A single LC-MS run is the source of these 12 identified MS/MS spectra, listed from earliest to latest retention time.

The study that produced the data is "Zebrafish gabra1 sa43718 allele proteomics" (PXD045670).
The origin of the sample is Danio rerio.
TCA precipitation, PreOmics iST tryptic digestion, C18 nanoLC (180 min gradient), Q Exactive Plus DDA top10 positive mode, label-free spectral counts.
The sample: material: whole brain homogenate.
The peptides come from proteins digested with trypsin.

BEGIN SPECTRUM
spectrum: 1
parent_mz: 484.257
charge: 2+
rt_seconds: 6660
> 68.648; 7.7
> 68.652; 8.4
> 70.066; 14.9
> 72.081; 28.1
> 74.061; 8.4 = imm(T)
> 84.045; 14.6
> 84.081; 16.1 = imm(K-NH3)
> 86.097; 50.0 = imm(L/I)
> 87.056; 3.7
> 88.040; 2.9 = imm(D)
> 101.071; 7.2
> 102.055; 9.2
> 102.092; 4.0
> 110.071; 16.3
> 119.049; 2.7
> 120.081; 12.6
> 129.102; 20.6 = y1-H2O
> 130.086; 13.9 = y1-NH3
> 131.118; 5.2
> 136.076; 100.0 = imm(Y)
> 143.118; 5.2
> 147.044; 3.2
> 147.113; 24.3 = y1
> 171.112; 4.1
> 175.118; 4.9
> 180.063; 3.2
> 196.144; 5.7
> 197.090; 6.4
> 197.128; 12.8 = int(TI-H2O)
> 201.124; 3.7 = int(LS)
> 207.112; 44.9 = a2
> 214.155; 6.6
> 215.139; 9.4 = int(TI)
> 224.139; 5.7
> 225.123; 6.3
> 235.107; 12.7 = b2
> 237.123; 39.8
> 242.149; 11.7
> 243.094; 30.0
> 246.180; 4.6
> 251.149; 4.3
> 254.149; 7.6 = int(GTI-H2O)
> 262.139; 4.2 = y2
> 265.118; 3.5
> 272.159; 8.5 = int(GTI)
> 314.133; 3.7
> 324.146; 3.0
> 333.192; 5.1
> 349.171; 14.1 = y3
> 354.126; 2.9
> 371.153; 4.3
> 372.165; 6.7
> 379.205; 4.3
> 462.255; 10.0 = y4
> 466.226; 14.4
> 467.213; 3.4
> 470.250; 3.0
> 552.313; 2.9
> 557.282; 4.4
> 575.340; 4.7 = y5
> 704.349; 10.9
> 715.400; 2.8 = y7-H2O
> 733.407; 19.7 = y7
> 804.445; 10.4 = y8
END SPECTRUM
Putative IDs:
#1 YAGTILSDK - 0.99
Molecular formula: C43H70N10O15
Precursor neutral mass: 966.499 Da

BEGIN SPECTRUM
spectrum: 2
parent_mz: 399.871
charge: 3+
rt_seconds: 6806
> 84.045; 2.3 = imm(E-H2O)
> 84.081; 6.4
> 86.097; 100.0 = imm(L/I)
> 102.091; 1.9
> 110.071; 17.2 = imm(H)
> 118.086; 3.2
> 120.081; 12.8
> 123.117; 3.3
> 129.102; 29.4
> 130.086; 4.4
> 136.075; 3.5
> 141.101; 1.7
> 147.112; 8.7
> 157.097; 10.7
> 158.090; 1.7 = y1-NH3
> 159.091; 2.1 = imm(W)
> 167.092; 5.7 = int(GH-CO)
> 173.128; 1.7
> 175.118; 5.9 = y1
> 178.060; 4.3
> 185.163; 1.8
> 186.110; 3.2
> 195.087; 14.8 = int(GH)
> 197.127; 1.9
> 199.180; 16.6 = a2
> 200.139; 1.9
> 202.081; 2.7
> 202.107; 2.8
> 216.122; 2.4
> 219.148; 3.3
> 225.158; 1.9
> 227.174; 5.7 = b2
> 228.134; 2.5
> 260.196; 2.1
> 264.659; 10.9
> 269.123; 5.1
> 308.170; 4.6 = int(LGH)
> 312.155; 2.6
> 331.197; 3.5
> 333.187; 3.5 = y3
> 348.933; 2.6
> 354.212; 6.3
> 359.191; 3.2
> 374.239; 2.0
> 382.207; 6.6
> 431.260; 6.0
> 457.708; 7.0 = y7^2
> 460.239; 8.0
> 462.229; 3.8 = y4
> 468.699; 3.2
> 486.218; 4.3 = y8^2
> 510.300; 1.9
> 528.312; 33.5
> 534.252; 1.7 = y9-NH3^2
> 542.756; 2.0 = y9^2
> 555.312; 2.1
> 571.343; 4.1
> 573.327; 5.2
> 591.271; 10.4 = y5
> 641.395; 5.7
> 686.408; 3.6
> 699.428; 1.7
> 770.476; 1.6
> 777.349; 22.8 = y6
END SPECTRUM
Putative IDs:
#1 LLGHWEESAR - 0.99
Molecular formula: C53H80N16O16
Precursor neutral mass: 1196.591 Da
Likely co-fragmented peptide: GVLPGGGLK, 2+, precursor 399.25. Ions: y1 147.112, b2 157.097, y2 260.196, y4 374.239, y5 431.260, y6 528.312, y7 641.395

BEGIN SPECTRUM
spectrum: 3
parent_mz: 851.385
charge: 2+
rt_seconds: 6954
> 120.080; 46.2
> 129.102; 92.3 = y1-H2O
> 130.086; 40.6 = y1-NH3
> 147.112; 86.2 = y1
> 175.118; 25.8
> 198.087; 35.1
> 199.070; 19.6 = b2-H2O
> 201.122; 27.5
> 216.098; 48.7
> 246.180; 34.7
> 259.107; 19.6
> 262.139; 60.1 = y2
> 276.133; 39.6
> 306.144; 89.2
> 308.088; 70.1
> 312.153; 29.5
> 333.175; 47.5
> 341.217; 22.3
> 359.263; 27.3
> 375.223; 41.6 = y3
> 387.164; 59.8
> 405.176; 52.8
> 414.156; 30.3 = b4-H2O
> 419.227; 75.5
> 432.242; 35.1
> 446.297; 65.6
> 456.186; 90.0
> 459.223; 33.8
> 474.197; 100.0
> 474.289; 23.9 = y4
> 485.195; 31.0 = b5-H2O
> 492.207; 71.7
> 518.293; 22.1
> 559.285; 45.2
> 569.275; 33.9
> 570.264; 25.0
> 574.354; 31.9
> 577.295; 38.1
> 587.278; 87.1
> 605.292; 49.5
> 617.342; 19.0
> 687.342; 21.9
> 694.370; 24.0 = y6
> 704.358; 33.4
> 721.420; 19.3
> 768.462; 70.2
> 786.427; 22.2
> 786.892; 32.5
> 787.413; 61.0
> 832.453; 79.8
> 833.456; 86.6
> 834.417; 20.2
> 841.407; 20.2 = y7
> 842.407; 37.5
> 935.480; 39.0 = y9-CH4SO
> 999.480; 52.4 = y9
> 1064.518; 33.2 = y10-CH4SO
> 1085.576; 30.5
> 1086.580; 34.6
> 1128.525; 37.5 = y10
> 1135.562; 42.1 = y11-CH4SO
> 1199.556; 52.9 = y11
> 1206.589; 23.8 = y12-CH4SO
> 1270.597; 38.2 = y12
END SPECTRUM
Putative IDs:
#1 ESSQAAEGTM[+15.9949]GYVIDK - 0.99
Molecular formula: C70H112N18O29S
Precursor neutral mass: 1700.755 Da

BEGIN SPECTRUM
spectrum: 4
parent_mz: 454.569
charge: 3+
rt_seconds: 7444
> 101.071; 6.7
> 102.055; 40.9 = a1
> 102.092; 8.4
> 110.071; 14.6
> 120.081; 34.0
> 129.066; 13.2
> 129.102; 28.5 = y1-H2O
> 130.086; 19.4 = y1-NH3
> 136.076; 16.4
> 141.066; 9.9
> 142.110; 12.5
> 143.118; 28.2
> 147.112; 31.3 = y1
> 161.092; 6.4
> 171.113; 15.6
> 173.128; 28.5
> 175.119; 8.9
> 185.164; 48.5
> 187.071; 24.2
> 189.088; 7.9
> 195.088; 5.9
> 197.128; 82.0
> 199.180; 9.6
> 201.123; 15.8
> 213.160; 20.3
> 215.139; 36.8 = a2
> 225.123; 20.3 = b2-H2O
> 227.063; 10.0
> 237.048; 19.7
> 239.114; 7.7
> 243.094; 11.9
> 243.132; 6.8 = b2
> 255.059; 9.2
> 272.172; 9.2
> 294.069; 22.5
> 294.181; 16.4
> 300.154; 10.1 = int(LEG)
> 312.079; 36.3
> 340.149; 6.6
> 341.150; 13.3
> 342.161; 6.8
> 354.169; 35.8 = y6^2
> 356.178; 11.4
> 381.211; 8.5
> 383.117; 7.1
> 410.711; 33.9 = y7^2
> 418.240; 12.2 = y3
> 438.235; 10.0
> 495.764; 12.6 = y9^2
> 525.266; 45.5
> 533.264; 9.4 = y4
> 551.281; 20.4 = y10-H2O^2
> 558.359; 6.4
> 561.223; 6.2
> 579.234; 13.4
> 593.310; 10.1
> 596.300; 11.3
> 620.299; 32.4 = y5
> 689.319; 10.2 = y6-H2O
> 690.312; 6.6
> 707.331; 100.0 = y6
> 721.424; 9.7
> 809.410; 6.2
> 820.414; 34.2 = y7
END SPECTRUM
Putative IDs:
#1 ELEGLLSSDRDK - 0.99
Molecular formula: C56H96N16O23
Precursor neutral mass: 1360.685 Da

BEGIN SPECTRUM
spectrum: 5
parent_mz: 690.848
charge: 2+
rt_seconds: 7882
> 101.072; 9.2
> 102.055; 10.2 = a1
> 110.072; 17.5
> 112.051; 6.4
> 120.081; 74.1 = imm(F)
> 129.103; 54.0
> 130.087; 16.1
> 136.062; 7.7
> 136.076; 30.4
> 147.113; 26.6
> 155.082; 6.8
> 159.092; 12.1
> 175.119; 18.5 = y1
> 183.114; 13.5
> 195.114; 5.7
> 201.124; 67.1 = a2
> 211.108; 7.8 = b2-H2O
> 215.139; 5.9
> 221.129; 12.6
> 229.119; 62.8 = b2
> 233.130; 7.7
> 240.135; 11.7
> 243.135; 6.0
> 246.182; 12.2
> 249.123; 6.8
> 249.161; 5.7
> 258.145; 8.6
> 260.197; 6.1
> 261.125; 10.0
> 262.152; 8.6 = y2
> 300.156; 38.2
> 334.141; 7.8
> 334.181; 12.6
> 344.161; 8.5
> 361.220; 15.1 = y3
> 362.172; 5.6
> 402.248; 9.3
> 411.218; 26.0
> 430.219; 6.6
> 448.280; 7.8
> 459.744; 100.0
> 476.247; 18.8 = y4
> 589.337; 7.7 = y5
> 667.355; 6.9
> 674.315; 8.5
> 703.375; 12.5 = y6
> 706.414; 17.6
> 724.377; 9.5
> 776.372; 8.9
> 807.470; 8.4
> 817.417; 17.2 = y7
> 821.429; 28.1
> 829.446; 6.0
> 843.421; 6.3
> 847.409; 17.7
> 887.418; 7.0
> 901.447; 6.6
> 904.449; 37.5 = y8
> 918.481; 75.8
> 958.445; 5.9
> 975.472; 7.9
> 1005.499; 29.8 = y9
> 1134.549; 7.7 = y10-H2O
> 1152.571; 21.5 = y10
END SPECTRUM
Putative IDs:
#1 EVFTSNNIDVSR - 0.90
#2 DIAYPPGPPSNPR - 0.05
More than one peptide fits the precursor and some of the fragments.
Molecular formula: C58H93N17O22
Precursor neutral mass: 1379.681 Da
Likely co-fragmented peptide: ADFAQAC[+57.0215]VDAGVR, 2+, precursor 690.32. Ions: b3 334.141, y4 402.248, y7 776.372, y8 847.409, y9 975.472

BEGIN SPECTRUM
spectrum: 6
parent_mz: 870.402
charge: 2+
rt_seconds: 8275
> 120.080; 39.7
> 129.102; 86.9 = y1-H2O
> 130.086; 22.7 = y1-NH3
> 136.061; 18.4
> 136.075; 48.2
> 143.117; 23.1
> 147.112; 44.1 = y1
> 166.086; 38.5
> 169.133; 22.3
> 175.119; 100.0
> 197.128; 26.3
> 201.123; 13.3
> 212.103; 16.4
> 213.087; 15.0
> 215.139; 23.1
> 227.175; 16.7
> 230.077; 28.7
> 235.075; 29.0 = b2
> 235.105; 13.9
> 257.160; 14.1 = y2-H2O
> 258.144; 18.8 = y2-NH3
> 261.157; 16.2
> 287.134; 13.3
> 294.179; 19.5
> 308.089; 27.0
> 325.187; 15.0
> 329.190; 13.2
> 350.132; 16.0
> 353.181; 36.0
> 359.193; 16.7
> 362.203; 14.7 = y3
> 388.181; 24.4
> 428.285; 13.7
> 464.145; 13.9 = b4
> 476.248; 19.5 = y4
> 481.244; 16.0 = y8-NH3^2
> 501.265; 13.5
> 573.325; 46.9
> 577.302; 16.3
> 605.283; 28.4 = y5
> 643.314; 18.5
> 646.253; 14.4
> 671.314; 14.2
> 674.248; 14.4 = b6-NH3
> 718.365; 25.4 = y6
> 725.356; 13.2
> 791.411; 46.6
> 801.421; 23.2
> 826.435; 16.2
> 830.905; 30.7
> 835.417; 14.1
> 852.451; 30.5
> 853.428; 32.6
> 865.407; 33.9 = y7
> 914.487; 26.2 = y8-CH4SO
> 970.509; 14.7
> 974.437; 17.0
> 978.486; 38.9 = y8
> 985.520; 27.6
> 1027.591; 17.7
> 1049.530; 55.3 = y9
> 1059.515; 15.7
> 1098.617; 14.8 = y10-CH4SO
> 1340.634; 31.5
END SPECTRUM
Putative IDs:
#1 M[+15.9949]SNDNLALM[+15.9949]IENSQK - 0.99
Molecular formula: C69H118N20O28S2
Precursor neutral mass: 1738.789 Da

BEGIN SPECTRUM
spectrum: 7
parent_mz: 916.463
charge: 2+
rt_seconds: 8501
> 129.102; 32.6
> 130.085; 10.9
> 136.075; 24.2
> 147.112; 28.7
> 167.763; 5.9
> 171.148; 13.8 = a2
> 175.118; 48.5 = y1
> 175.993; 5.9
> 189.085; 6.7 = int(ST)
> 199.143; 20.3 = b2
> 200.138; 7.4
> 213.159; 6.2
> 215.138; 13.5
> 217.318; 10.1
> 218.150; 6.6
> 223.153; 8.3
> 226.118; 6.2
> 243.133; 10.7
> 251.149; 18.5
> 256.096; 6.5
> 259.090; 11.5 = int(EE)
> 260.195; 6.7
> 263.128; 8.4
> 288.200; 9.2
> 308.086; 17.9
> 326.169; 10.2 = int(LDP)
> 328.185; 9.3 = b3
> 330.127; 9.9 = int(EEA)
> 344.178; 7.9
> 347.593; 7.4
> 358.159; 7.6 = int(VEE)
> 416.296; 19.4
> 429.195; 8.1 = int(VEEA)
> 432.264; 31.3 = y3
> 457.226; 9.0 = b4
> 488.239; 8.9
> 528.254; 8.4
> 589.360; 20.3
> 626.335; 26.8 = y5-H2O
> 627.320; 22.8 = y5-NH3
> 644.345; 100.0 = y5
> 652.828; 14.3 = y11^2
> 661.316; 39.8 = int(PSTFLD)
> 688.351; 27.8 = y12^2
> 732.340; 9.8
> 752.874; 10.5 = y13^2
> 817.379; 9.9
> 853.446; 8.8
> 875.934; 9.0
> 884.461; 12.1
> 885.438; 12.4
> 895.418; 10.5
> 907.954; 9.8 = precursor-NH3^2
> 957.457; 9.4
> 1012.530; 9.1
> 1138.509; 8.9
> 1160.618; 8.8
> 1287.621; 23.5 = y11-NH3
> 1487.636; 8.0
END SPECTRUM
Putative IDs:
#1 VVEEAPSTFLDPDTRR - 0.90
Molecular formula: C79H126N22O28
Precursor neutral mass: 1830.911 Da

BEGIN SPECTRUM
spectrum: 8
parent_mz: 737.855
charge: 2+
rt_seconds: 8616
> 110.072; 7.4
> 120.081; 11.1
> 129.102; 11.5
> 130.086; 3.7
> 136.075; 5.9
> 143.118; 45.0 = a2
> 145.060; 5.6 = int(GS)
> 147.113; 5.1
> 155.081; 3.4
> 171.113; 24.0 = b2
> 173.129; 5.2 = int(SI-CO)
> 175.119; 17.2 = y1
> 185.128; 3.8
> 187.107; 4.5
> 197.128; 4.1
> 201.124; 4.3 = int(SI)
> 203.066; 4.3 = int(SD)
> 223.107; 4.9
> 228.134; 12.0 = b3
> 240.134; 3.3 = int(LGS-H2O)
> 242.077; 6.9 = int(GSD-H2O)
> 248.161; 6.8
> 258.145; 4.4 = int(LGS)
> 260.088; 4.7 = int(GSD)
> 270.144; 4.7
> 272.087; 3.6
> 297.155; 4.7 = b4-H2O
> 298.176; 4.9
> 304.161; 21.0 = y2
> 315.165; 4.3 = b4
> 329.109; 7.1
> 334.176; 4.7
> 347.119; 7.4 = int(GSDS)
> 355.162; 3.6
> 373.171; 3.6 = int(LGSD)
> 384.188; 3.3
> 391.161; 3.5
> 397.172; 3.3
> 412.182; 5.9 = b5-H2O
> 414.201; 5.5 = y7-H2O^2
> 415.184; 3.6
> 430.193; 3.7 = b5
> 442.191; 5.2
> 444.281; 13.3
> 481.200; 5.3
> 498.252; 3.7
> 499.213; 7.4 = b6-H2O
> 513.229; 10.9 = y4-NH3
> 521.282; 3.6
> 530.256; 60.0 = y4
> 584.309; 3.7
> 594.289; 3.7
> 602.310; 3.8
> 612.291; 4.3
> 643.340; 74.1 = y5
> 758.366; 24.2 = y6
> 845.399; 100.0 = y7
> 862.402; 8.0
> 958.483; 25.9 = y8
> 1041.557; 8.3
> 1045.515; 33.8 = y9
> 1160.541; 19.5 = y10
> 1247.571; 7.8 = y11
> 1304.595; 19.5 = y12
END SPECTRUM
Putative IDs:
#1 GLGSDSISDLPEER - 0.99
Molecular formula: C60H99N17O26
Precursor neutral mass: 1473.695 Da

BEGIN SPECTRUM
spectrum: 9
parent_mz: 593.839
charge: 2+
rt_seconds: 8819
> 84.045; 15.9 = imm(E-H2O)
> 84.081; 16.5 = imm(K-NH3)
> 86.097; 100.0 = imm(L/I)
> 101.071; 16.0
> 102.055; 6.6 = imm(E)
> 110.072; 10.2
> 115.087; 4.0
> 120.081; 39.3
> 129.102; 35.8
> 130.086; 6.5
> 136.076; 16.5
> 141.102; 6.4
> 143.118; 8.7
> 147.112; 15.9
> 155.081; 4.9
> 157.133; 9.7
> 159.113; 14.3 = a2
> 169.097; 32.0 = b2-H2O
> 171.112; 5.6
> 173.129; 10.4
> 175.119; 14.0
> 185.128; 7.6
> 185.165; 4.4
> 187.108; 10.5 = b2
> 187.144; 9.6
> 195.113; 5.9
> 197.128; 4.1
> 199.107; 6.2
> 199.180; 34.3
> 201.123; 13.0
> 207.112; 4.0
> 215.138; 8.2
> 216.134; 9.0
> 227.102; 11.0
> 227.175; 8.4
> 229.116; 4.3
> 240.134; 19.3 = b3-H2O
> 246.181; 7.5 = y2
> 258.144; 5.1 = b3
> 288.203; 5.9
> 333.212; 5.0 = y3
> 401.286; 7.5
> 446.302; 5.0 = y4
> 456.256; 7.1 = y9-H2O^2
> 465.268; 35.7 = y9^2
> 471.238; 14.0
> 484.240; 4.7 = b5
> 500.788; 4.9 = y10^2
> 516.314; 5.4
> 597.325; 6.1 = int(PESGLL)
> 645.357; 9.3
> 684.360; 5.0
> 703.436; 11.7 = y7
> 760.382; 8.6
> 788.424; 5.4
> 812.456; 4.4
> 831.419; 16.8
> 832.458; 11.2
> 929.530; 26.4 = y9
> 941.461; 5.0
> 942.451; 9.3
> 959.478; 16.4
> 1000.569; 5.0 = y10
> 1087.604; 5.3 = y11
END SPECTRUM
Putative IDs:
#1 VSAPESGLLSKV - 0.99
Molecular formula: C52H91N13O18
Precursor neutral mass: 1185.663 Da
Likely co-fragmented peptide: LIQADEDLLR, 2+, precursor 593.33. Ions: y1 175.119, b2 227.175, y2 288.203, y3 401.286, y4 516.314, y5 645.357, y6 760.382, y7 831.419, y8 959.478

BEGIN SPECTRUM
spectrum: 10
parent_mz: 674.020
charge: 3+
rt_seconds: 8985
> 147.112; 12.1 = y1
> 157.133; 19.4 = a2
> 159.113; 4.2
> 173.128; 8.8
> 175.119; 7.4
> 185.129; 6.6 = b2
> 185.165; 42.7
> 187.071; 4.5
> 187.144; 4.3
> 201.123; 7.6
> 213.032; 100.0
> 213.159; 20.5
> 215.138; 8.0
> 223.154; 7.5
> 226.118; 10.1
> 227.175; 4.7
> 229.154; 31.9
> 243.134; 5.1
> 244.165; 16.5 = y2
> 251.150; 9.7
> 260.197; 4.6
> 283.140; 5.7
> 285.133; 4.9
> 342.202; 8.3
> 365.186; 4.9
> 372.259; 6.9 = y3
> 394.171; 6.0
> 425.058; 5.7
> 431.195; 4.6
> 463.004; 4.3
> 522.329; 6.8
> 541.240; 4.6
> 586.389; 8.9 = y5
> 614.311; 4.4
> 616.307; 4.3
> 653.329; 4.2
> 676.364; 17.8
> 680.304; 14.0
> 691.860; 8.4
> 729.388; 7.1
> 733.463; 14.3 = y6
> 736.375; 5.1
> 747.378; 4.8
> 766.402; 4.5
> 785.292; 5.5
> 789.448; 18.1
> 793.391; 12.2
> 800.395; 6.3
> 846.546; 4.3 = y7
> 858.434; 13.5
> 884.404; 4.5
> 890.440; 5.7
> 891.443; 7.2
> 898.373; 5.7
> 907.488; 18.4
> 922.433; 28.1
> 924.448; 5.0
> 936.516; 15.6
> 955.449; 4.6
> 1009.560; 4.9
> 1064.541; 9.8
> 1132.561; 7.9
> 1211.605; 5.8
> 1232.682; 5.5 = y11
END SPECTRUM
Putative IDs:
#1 ALQAM[+15.9949]EQGEEALFTIKPK - 0.90
Molecular formula: C89H146N22O29S
Precursor neutral mass: 2019.038 Da

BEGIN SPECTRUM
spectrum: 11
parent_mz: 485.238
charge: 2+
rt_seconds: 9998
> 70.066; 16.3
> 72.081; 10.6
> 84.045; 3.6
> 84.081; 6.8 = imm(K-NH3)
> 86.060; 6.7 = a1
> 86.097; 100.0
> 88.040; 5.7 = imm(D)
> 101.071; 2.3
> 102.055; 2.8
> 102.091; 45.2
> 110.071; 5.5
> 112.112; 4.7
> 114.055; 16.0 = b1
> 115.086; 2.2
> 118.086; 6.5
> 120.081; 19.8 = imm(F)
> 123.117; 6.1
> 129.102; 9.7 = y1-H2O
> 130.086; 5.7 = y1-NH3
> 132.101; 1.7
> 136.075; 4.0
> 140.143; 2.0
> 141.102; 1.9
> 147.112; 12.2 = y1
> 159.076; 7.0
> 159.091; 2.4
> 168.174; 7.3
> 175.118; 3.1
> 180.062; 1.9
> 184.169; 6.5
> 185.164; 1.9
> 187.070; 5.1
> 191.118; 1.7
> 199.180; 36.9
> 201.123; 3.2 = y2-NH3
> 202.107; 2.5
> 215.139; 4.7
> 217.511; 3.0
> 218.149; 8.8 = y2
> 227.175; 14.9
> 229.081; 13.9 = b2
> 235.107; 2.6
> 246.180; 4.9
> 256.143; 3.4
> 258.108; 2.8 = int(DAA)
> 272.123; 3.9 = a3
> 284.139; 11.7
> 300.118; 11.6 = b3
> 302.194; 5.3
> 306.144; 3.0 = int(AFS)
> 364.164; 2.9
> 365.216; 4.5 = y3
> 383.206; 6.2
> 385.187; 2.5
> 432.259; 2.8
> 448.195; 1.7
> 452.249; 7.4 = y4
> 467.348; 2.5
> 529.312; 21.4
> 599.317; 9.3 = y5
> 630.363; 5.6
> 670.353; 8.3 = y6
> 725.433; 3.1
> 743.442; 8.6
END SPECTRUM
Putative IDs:
#1 [+42.0106]-ADAAFSFAK - 0.99
Molecular formula: C45H64N10O14
Precursor neutral mass: 968.461 Da
Likely co-fragmented peptide: LLLTPWVK, 2+, precursor 485.31. Ions: b2 227.175, y2 246.180, y3 432.259, y4 529.312, y5 630.363, y6 743.442

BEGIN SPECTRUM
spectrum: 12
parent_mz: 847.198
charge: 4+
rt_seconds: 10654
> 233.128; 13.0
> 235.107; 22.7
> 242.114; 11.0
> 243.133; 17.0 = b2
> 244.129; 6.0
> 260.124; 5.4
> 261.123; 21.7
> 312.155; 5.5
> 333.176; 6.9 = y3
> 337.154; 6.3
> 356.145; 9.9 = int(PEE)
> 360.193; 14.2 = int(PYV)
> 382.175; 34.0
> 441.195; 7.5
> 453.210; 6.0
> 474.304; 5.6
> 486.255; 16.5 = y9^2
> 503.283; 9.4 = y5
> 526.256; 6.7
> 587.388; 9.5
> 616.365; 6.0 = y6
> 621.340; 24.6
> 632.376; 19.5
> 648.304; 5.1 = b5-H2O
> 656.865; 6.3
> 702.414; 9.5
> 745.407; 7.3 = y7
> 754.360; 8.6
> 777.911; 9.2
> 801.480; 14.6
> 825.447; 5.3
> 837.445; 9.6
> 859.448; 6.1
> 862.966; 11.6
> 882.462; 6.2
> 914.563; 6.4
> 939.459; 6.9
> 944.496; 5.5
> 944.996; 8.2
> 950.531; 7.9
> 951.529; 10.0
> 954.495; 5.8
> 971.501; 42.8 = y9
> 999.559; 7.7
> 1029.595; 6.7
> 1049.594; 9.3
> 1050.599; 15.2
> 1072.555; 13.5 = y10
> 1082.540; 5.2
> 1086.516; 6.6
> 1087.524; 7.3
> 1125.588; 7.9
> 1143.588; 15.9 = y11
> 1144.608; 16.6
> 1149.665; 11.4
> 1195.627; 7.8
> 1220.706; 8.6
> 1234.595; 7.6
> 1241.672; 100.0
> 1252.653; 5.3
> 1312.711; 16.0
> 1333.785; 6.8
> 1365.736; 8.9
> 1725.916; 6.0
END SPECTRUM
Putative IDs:
#1 EIYPYVIQELRPTLDELGIATPEELGIDKA - 0.90
Molecular formula: C154H245N35O50
Precursor neutral mass: 3384.763 Da